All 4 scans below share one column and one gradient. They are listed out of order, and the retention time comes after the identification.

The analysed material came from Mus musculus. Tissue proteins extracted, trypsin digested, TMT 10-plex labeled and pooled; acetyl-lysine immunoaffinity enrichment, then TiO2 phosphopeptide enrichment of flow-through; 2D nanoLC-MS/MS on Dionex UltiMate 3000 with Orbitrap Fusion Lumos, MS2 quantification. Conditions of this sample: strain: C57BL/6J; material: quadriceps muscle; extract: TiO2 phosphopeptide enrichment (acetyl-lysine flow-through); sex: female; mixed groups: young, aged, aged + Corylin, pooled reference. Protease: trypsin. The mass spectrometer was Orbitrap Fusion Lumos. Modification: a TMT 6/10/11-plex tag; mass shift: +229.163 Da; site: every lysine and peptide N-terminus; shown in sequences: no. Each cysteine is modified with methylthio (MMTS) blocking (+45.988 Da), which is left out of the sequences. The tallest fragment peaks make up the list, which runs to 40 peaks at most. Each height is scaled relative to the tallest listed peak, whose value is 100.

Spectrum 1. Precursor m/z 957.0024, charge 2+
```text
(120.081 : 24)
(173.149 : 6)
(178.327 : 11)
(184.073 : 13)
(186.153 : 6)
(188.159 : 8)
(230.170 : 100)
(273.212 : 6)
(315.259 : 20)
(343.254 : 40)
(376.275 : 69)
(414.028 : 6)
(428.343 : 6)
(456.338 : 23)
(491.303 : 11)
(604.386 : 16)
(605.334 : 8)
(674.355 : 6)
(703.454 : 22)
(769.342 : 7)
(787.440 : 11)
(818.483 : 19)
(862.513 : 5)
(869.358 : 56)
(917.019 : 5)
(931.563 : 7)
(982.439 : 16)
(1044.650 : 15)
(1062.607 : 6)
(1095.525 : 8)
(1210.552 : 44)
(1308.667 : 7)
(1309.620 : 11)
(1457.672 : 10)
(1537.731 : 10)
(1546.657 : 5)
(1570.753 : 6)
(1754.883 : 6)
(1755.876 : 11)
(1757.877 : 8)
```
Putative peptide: LICCDILDVLDK - secure, 99%
Peaks accounted for: {"intact tag": 230.170, "y1": 376.275, "b5": 869.358, "b8": 1210.552, "b1": 343.254, "b2": 456.338, "y4": 703.454, "a1": 315.259, "y5": 818.483, "b6": 982.439, "y3": 604.386, "y7": 1044.650, "y2": 491.303, "b9": 1309.620, "y10": 1457.672, "b11": 1537.731, "b3": 605.334, "b7": 1095.525, "y9": 1308.667, "y6": 931.563, "y11": 1570.753, "a2": 428.343, "internal-CCD": 414.028}
tR = 88.1 min

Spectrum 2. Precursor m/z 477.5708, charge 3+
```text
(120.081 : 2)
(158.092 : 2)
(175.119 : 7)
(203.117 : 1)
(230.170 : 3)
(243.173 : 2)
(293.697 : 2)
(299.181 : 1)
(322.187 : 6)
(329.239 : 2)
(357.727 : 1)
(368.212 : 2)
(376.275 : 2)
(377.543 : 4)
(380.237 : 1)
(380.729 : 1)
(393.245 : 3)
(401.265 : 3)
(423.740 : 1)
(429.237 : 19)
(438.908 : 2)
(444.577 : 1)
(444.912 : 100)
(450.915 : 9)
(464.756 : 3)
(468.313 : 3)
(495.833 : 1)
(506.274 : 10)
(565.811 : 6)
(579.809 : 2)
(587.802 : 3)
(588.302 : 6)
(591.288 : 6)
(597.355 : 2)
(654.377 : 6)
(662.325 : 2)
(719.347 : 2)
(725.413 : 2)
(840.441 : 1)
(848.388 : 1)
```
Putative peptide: VREGADAT[+79.9663]FR - secure, 99%
Peaks accounted for: {"precursor-98^3": 444.912, "b6^2": 429.237, "b8-98^2": 506.274, "y1": 175.119, "y2": 322.187, "b4-17": 654.377, "y5-98": 591.288, "intact tag": 230.170, "b2-17": 468.313, "b7^2": 464.756, "imm F": 120.081, "b9-98^2": 579.809, "y7-98": 719.347, "b2^2": 243.173, "b3-17": 597.355, "y1-17": 158.092, "y6-98": 662.325, "b1": 329.239, "b5-17": 725.413, "y3-98^2": 203.117, "b3-17^2": 299.181, "y8-98": 848.388, "b6-17": 840.441}
tR = 25.9 min

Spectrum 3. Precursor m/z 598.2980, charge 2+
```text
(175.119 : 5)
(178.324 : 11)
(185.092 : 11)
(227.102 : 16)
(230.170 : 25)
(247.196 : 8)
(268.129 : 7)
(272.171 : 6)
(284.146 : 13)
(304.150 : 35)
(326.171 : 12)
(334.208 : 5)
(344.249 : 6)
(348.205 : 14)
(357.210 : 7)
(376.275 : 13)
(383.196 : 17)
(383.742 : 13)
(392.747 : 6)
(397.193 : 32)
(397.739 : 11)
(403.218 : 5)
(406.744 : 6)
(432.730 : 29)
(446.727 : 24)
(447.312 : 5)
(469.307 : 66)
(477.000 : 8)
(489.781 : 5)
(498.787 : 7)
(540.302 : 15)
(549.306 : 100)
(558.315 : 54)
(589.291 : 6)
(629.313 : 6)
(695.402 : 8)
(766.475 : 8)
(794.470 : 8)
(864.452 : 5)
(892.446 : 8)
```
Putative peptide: RT[+79.9663]PEVPST - secure, 98%
Peaks accounted for: {"precursor-98^2": 549.306, "b2-98": 469.307, "y3": 304.150, "b4^2": 397.193, "intact tag": 230.170, "b5^2": 446.727, "internal-PE": 227.102, "b4-98^2": 348.205, "internal-PEV": 326.171, "b5-98^2": 397.739, "internal-PS": 185.092, "b5": 892.446, "b5-98": 794.470, "b4-98": 695.402, "y6": 629.313, "precursor-18^2": 589.291, "y4": 403.218, "a5": 864.452, "b7-98^2": 489.781}
tR = 24.5 min

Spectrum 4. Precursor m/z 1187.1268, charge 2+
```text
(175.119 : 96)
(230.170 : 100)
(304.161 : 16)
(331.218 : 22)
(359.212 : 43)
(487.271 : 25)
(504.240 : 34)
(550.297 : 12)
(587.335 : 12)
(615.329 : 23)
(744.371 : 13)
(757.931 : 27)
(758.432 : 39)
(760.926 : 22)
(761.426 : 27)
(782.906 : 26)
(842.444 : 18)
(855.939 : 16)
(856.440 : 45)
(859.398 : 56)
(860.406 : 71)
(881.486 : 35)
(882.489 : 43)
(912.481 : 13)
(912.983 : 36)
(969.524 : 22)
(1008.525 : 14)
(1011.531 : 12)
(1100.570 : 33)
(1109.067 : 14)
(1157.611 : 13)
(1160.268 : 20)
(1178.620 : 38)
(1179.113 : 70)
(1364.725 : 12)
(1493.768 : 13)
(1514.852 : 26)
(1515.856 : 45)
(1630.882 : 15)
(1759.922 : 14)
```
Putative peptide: EQQEDFKEAFLLFDR - secure, 99%
Peaks accounted for: {"intact tag": 230.170, "y1": 175.119, "precursor-17^2 iso1": 1179.113, "b5": 859.398, "y10 iso1": 1515.856, "b1": 359.212, "y10^2 iso1": 758.432, "precursor-17^2": 1178.620, "y7": 881.486, "y10^2": 757.931, "y10": 1514.852, "b2": 487.271, "b3": 615.329, "a1": 331.218, "b10^2": 855.939, "b4": 744.371, "b11^2": 912.481, "y4": 550.297, "a3": 587.335}
tR = 75.6 min